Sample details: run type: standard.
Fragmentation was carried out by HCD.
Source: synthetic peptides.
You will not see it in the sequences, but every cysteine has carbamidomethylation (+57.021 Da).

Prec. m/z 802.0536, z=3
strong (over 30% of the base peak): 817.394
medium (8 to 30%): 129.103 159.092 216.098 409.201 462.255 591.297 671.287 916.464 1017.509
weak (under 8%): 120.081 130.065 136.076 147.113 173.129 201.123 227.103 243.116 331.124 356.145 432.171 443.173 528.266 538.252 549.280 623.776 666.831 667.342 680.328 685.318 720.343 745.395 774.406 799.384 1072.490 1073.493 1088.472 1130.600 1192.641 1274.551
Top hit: TNDTYMKFSWLTVPEESLDK
ID confidence: very strong, 99%
Elemental formula: C108H162N24O36S | Monoisotopic mass: 2403.1304 Da | Mass error: +3.6 ppm | Matched intensity: 81% | Bonds covered: 12 of 19 | Residues the ladder does not order: T1-N2, Y5-S9, S17-D19
Marked peaks: y7 at 817.394, y9 at 1017.509, y7^2 at 409.201, y1-H2O at 129.103, imm. W at 159.092, int(PEESLD) at 671.287, y8 at 916.464, b2 at 216.098, y4 at 462.255, y5 at 591.297, b3 at 331.124, int(PEE) at 356.145, y6 at 720.343, imm. F at 120.081, y10 at 1130.600, b9 at 1088.472, b10 at 1274.551, imm. Y at 136.076, int(TV-CO) at 173.129, int(PE) at 227.103, y1 at 147.113, y7-H2O at 799.384, b4 at 432.171, int(KFSW) at 549.280, int(TV) at 201.123, b11-H2O^2 at 685.318